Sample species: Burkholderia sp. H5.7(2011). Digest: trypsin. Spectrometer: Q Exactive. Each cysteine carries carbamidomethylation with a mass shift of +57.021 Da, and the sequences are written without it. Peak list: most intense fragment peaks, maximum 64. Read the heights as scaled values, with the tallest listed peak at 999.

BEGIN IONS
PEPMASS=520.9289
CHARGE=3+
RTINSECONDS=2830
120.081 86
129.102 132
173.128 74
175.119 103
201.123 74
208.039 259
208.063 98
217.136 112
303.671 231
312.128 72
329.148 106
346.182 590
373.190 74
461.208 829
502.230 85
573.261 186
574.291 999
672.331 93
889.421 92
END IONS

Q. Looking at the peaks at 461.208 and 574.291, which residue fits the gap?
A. Observed 113.083, residue mass 113.084, matched to leucine or isoleucine (L/I).

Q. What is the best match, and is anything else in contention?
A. MLQEAVDSLLDNGR, confident

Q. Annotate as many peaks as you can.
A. 574.29: y5; 461.21: y4; 346.18: y3; 573.26: b5; 217.14: a2; 175.12: y1; 672.33: b6; 889.42: y8; 502.23: b4; 201.12: SL internal; 173.13: SL-CO internal; 373.19: b3

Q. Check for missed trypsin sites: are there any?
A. There are none.

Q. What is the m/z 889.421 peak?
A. m/z 889.421 = y8; the last 8 residues (DSLLDNGR), charge 1+.

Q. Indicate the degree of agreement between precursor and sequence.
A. By calculation the m/z is 520.9277, which means an error of +2.2 ppm.

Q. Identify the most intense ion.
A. Assignment for m/z 574.291: y5, i.e. the last 5 residues (LDNGR), charge 1+.